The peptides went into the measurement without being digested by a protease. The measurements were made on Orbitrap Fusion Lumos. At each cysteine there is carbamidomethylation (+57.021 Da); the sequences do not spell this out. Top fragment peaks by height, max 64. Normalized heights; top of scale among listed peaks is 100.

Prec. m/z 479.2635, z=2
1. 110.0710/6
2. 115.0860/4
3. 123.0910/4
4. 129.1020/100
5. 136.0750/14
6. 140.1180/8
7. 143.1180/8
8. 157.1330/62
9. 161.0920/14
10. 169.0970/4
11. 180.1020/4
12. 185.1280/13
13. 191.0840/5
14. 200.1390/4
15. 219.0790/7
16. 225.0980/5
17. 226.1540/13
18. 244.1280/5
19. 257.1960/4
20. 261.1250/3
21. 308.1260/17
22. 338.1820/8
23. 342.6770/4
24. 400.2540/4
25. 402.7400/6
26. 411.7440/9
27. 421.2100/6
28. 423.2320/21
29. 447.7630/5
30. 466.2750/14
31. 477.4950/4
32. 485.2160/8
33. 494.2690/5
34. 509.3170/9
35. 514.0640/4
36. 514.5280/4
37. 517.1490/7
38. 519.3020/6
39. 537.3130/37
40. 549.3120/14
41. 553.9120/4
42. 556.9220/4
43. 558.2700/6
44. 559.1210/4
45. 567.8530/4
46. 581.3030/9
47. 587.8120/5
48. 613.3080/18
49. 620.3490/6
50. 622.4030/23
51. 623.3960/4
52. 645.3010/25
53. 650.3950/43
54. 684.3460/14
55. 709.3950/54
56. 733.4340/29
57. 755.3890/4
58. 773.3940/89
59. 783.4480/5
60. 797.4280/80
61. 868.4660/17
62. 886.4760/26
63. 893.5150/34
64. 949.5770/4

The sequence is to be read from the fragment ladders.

For precursor m/z 479.2635 and charge 2+: neutral mass 956.512 Da.

Here is the y series, read from the C-terminus and starting from water plus a proton (19.018):
y2 161.0920: +142.0742 = perhaps A + A
y3 308.1260: +147.0340 = M(+15.99)
y4 421.2100: +113.0840 = L/I
y5 558.2700: +137.0600 = H
y6 645.3010: +87.0310 = S
y7 773.3940: +128.0930 = K
y8 886.4760: +113.0820 = L/I
MH+ - last y ion: 71.04 = A

b ions read from the N-terminal end; the starting point is a proton (1.007):
b2 185.1280: +184.1207 = perhaps A + L/I (order unknown)
b4 400.2540: +215.1260 = perhaps K + S (order unknown)
b5 537.3130: +137.0590 = H
b6 650.3950: +113.0820 = L/I
b7 797.4280: +147.0330 = M(+15.99)
b8 868.4660: +71.0380 = A
The gap from the last b ion to the whole peptide (MH+, less water) is 71.04, which corresponds to A

We match the spectrum to ALKSHIM(+15.99)AA, calculated mass 956.511 Da. Note that the steps do not separate L from I.

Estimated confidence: very high
Peak labels: y7 773.3940, b7 797.4280, a2 157.1330, y7-CH4SO 709.3950, b6 650.3950, b5 537.3130, b7-CH4SO 733.4340, y8 886.4760, y6 645.3010, a6 622.4030, y3 308.1260, b8 868.4660, y2 161.0920, internal LKSH 466.2750, b2 185.1280, y6-CH4SO 581.3030, a5 509.3170, internal SHIM(+15.99) 485.2160, internal SHI 338.1820, internal M(+15.99)A 219.0790, H immonium 110.0710, y4 421.2100, b5-H2O 519.3020, y5 558.2700, y5-CH4SO 494.2690, y3-CH4SO 244.1280, internal SH 225.0980, internal M(+15.99)A-CO 191.0840, b4 400.2540, y7-H2O 755.3890, internal IM(+15.99) 261.1250